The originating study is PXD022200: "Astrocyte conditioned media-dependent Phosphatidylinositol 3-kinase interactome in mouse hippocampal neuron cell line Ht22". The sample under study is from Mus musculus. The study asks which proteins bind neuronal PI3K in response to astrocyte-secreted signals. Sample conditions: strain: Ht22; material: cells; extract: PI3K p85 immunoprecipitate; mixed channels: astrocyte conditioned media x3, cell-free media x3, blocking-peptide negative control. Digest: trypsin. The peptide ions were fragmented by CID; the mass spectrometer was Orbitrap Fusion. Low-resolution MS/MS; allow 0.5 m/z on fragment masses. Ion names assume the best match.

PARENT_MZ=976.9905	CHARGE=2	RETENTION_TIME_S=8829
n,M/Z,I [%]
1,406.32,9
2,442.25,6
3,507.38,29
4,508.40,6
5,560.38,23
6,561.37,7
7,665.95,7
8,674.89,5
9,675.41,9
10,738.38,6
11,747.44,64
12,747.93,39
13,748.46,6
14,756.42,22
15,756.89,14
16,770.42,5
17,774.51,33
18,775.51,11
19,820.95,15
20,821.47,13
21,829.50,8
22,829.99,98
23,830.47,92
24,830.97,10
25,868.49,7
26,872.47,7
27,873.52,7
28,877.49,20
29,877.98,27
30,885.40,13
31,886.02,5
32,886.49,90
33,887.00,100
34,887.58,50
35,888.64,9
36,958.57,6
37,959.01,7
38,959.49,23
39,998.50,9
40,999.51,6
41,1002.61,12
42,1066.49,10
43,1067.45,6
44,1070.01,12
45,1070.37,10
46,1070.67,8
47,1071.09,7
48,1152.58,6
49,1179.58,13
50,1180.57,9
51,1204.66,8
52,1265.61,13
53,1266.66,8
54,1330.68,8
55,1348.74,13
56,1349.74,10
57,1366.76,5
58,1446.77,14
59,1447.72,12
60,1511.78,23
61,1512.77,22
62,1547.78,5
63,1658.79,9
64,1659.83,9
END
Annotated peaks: 406.32 b1, 442.25 y3, 507.38 b2, 508.40 b2 iso1, 675.41 b4, 756.42 b5-H2O, 774.51 b5, 775.51 b5 iso1, 1002.61 b7, 1066.49 y9, 1067.45 y9 iso1, 1179.58 y10, 1180.57 y10 iso1, 1204.66 b9, 1330.68 b11-H2O, 1348.74 b11, 1446.77 y13, 1447.72 y13 iso1, 1511.78 b12, 1512.77 b12 iso1, 1547.78 y14, 1658.79 b13, 1659.83 b13 iso1
Peptide: (+304.21)-TTPAVLDSDGSYFLY (confidence 0.99)
Theoretical neutral mass: 1951.9722 Da
Mass error: -2.9 ppm
Share of listed intensity explained: 25%
Precursor neutral mass: 1951.966 Da